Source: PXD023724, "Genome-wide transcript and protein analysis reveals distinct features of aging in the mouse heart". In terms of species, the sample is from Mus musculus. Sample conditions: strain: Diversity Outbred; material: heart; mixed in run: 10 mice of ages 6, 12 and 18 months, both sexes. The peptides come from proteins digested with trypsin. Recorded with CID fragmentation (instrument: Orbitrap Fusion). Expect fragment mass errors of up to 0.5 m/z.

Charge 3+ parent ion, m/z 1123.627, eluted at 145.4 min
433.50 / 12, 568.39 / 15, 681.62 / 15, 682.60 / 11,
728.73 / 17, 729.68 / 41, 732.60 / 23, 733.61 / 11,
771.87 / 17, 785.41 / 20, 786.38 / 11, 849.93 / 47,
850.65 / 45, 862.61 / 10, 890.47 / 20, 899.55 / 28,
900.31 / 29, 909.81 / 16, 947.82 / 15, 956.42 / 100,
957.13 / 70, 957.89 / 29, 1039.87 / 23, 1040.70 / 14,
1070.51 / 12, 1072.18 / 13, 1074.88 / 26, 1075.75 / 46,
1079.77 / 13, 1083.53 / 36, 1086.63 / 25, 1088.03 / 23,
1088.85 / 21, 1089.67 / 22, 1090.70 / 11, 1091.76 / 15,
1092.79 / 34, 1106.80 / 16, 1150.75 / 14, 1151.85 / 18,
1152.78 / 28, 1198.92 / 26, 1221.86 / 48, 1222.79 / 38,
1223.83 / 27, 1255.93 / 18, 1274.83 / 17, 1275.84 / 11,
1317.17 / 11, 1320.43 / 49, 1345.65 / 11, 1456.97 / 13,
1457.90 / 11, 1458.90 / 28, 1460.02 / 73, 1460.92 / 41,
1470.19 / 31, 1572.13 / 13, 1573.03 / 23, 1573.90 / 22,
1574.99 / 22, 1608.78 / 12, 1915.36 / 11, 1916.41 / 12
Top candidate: [TMT6plex]-PGLAIGGNIQAPHLEVNPSSVNIEGLEGK[TMT6plex] (very strong)
PTMs: a TMT 6/10/11-plex tag on the N-terminus and a TMT 6/10/11-plex tag on K29 | Chemical formula: C143[13C]8H248N38[15N]2O46 | Monoisotopic mass: 3367.8505 Da | Share of listed intensity explained: 37% | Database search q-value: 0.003 | Neutral mass: 3367.859 Da
Fragment assignments:
433.50 / 12 y(2), 568.39 / 15 b(4), 681.62 / 15 b(5), 682.60 / 11 unassigned,
728.73 / 17 b(13)++, 729.68 / 41 unassigned, 732.60 / 23 y(5), 733.61 / 11 y(5) M+1,
771.87 / 17 unassigned, 785.41 / 20 b(14)++, 786.38 / 11 unassigned, 849.93 / 47 b(15)++,
850.65 / 45 unassigned, 862.61 / 10 unassigned, 890.47 / 20 unassigned, 899.55 / 28 unassigned,
900.31 / 29 unassigned, 909.81 / 16 b(8), 947.82 / 15 unassigned, 956.42 / 100 b(17)++,
957.13 / 70 unassigned, 957.89 / 29 unassigned, 1039.87 / 23 unassigned, 1040.70 / 14 unassigned,
1070.51 / 12 unassigned, 1072.18 / 13 unassigned, 1074.88 / 26 y(18)++, 1075.75 / 46 unassigned,
1079.77 / 13 unassigned, 1083.53 / 36 unassigned, 1086.63 / 25 unassigned, 1088.03 / 23 unassigned,
1088.85 / 21 unassigned, 1089.67 / 22 unassigned, 1090.70 / 11 unassigned, 1091.76 / 15 b(20)++,
1092.79 / 34 unassigned, 1106.80 / 16 unassigned, 1150.75 / 14 b(10), 1151.85 / 18 unassigned,
1152.78 / 28 unassigned, 1198.92 / 26 unassigned, 1221.86 / 48 b(11), 1222.79 / 38 b(11) M+1,
1223.83 / 27 unassigned, 1255.93 / 18 unassigned, 1274.83 / 17 y(10), 1275.84 / 11 y(10) M+1,
1317.17 / 11 unassigned, 1320.43 / 49 unassigned, 1345.65 / 11 unassigned, 1456.97 / 13 unassigned,
1457.90 / 11 unassigned, 1458.90 / 28 y(12), 1460.02 / 73 b(27)-H2O++, 1460.92 / 41 unassigned,
1470.19 / 31 unassigned, 1572.13 / 13 unassigned, 1573.03 / 23 y(13), 1573.90 / 22 y(13) M+1,
1574.99 / 22 unassigned, 1608.78 / 12 unassigned, 1915.36 / 11 unassigned, 1916.41 / 12 unassigned